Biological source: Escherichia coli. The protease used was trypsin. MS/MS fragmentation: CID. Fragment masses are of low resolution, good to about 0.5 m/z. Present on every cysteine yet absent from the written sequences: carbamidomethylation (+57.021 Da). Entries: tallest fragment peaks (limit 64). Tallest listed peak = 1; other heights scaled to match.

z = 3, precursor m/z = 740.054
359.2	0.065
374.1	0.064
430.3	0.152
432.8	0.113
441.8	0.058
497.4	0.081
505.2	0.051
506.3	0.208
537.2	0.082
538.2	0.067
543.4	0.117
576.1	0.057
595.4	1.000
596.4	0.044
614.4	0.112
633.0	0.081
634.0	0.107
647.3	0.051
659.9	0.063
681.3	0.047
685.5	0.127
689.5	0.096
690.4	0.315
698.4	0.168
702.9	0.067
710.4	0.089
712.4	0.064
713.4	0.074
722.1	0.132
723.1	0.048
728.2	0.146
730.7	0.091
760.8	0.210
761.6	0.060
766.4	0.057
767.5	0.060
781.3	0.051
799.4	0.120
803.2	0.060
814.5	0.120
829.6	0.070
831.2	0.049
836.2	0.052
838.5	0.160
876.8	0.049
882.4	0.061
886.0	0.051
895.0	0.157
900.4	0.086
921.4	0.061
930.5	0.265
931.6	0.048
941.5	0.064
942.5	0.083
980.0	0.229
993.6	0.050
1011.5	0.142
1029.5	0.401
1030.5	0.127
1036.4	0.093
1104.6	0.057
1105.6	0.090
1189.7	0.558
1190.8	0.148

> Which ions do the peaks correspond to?
359.2 is y3 +VLK | 430.3 is y4 +A | 543.4 is y5 +L | 614.4 is y6 +A | 685.5 is y7 +A | 814.5 is y8 +E | 1189.7 is y11 +PDY | 595.4 is y11^2 | 659.9 is y12^2 +E | 710.4 is y13^2 +T | 760.8 is y14^2 +T | 698.4 is b6 | 799.4 is b7 +T | 900.4 is b8 +T | 1029.5 is b9 +E | 702.9 is b12^2 +PDY | 767.5 is b13^2 +E | 838.5 is b15^2 +AA | 895.0 is b16^2 +L | 681.3 is b6-17 | 781.3 is b7-18 | 1011.5 is b9-18 | 829.6 is b15-18^2 | 886.0 is b16-18^2 | 921.4 is b17-18^2 | 930.5 is b17^2 or y17-18^2 | 980.0 is b18^2 or y18-18^2 | 1036.4 is b19^2 or y19-18^2 | 1030.5 is b9 13C | 1190.8 is y11 13C

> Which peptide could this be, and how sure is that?
QLVDEITTEPDYEAALAVLK
Reliability: confident
Other contenders: none close

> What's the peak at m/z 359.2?
At m/z 359.2: y3, corresponding to the last 3 residues (VLK), charge 1+.

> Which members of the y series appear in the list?
y3, y4, y5, y6, y7, y8, y11, y12, y13 and y14.